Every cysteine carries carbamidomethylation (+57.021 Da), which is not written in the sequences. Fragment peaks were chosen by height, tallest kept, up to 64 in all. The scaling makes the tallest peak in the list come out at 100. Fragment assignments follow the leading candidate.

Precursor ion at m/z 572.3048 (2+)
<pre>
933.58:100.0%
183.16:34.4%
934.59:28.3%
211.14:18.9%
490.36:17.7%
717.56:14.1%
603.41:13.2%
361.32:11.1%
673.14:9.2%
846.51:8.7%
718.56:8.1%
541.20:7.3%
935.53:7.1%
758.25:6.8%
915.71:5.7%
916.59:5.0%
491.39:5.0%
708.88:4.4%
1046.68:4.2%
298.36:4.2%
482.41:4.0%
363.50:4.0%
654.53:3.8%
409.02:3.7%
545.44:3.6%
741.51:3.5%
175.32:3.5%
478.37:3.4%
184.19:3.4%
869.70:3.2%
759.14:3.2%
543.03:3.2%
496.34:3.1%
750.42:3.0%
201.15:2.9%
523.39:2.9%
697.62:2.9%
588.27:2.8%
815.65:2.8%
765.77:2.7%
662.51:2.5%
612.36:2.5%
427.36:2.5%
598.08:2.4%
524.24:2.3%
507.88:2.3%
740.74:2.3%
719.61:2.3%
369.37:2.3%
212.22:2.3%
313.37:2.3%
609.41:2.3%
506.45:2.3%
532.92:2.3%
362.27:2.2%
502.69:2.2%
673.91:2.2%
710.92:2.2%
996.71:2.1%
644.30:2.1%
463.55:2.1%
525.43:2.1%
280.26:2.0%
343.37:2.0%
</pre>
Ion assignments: 175.32 = y1 | 183.16 = a2 | 211.14 = b2 | 280.26 = b3-18 | 298.36 = b3 | 343.37 = y3-18 | 361.32 = y3 | 362.27 = y3 M+1 | 427.36 = b4 | 490.36 = y4 | 491.39 = y4 M+1 | 523.39 = b5-18 | 603.41 = y5 | 654.53 = b6 | 717.56 = y6 | 718.56 = y6 M+1 | 846.51 = y7 | 933.58 = y8 | 934.59 = y8 M+1 | 1046.68 = y9
Best match: PISENLESVR (confident, 99%)
Molecular formula: C48H82N14O18
Theoretical neutral mass: 1142.5932 Da
Intensity explained: 66%
Bonds covered: 8 of 9
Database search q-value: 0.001
Protein match: Sperm acrosome membrane-associated protein 1 (SPACA1, D5K8A9)
Residues: 126-135
Organism: Sus scrofa

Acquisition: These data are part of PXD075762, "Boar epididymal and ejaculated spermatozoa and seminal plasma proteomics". The sample analysed here came from Sus scrofa domesticus. Conditions of this sample: strain: Pietrain; material: epididymal spermatozoa; health: mature fertile; fraction: gel band 14; extract: SDS extraction, SDS-PAGE in-gel tryptic digest. The protease here was trypsin. Fragment spectra were generated by CID and measured on LTQ Orbitrap Velos. Fragment tolerance: 0.5 m/z.